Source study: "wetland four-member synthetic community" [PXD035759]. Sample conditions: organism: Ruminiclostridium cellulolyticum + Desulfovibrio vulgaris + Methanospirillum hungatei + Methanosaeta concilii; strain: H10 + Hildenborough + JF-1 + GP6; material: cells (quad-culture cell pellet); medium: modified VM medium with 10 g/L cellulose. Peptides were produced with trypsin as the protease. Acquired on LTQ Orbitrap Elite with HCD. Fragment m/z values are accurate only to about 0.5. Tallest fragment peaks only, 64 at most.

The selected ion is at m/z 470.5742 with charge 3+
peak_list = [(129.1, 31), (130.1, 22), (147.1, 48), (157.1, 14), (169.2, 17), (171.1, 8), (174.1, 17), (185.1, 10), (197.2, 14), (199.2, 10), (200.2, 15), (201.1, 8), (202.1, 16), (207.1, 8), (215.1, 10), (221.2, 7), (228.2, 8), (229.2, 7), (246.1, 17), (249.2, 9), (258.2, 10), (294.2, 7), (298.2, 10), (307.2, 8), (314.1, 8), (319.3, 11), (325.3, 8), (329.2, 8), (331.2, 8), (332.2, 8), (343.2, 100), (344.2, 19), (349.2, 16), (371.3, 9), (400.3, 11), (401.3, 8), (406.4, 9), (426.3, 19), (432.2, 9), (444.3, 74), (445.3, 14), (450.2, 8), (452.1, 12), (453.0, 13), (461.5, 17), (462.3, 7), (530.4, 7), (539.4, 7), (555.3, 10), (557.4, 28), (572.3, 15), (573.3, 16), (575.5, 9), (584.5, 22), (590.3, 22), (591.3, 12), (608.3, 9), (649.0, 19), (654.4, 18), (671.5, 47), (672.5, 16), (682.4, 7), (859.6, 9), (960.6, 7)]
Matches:
  NSFTTGMNITPVK	99%
Modifications: none
Elemental formula: C61H100N16O20S
Calculated monoisotopic mass: 1408.7021 Da
Mass error: -0.9 ppm
Intensity explained: 55%
Backbone bonds with an ion: 11 of 12
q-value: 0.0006
Source protein: Extracellular solute-binding protein family 1 (Ccel_2112, B8I424)
Taxon: Ruminiclostridium cellulolyticum
Measured neutral mass: 1408.701 Da
Annotated peaks: y3 343.2, y4 444.3, y1 147.1, y6 671.5, y1-H2O 129.1, y5 557.4, b6-H2O 590.3, y4-H2O 426.3, y6-NH3 654.4, y2 246.1, a2 174.1, b3 349.2, y6 isotope 672.5, b2 202.1, y4 isotope 445.3, b4-H2O 432.2, b6 608.3, y8 859.6, b3-H2O 331.2, b4 450.2, y2-H2O 228.2, y3-H2O 325.3, y5-H2O 539.4, y9 960.6